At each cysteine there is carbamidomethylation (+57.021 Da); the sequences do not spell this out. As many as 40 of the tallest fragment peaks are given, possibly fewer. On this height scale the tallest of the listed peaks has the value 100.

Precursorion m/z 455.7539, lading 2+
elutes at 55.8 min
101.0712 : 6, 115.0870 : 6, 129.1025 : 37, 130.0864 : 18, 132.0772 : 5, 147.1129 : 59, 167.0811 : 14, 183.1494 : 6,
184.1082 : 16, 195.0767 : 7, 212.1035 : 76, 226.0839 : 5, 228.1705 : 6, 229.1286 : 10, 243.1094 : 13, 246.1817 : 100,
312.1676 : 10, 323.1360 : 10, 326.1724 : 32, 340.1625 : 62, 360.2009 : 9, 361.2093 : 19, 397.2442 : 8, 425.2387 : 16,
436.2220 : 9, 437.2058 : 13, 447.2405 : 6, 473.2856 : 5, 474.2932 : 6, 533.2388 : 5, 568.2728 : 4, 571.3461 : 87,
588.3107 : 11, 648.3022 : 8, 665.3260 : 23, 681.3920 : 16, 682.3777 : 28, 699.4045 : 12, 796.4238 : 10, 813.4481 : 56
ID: PNQPIDVK (secure, 99%)
Mods: none
Chemical formula: C40H67N11O13
Theoretical neutral mass: 909.4920 Da
Explained intensity: 87%
Cleavages seen: 7 of 7
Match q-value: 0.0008
Organism: Hypsibius exemplaris
Measured neutral mass: 909.493 Da
Fragment matches:
y1: 147.1129
y2: 246.1817
y3: 361.2093
y4: 474.2932
y5: 571.3461
y6: 699.4045
y7: 813.4481
b2: 212.1035
b3: 340.1625
b6: 665.3260
y1-H2O: 129.1025
y1-NH3: 130.0864
y2-H2O: 228.1705
y6-H2O: 681.3920
y6-NH3: 682.3777
y7-NH3: 796.4238
b2-NH3: 195.0767
b3-NH3: 323.1360
b6-NH3: 648.3022
a2: 184.1082
a3: 312.1676
parent-NH3(2+): 447.2405
NQ internal: 243.1094
PID internal: 326.1724
PIDV internal: 425.2387
imm. Q: 101.0712

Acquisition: Species in the dataset: Ramazzottius varieornatus and Hypsibius exemplaris. Sample conditions: material: storage cells; treatment: starved 48 h. Cleaved with trypsin. MS/MS on Orbitrap Exploris 480, fragmentation by HCD.